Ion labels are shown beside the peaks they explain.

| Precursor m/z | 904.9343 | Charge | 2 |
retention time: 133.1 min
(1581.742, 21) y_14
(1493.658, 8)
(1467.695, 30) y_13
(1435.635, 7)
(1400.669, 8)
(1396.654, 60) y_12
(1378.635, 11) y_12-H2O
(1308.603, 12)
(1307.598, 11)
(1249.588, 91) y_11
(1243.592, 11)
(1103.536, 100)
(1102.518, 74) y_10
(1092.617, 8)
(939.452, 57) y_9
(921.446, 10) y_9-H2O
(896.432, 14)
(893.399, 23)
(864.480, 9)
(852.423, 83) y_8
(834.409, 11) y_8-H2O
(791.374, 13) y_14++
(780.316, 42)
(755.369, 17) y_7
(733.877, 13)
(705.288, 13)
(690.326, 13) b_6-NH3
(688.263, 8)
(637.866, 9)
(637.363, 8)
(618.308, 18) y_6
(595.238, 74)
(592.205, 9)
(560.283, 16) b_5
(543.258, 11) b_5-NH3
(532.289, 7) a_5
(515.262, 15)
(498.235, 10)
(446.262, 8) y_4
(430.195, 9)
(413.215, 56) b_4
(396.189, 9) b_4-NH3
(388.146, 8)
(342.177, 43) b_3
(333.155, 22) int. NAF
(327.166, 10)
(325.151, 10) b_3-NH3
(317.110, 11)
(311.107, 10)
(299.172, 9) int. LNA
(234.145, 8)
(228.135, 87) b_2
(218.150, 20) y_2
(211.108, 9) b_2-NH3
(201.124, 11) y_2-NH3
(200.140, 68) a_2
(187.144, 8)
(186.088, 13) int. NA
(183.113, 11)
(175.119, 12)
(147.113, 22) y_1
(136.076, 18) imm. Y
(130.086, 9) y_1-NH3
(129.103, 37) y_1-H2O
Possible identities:
1. NLNAFFYSPHGDEVAK	99%
Elemental formula: C83H117N21O25 | Intensity explained: 67% | Source protein: DNA ligase 4 (DNAlig4, Q8MS06) | Observed mass: 1807.854 Da | Order not shown by the fragments: N1-L2, G11-D12, E13-V14

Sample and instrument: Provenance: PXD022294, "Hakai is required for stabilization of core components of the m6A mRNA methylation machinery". The sample was obtained from Drosophila melanogaster. Experimental condition: strain: S2R+; material: cells; genotype: control knockdown (lacZ dsRNA). The protein sample was treated with trypsin for digestion. Tandem mass spectra were obtained on Q Exactive Plus by means of HCD fragmentation.